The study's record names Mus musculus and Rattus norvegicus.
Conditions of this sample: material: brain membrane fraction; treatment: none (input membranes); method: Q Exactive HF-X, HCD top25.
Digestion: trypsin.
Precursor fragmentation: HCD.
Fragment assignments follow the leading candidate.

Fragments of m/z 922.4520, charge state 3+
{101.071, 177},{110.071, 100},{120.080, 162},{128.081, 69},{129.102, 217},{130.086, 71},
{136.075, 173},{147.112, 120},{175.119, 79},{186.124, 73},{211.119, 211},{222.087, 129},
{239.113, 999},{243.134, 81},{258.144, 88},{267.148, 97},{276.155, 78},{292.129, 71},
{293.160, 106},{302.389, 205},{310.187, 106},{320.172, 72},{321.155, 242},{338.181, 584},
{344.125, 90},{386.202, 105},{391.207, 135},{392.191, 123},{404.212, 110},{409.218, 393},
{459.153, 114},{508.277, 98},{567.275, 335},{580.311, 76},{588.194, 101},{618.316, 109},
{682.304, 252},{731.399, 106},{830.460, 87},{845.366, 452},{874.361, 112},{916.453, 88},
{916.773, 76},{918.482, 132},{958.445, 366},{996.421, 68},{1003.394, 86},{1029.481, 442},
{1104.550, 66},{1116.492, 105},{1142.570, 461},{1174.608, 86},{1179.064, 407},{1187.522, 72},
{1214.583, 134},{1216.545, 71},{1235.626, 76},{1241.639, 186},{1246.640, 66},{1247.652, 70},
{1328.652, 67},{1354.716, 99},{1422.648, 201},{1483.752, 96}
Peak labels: -
Rank 1: no peptide assigned
Observed mass: 2764.334 Da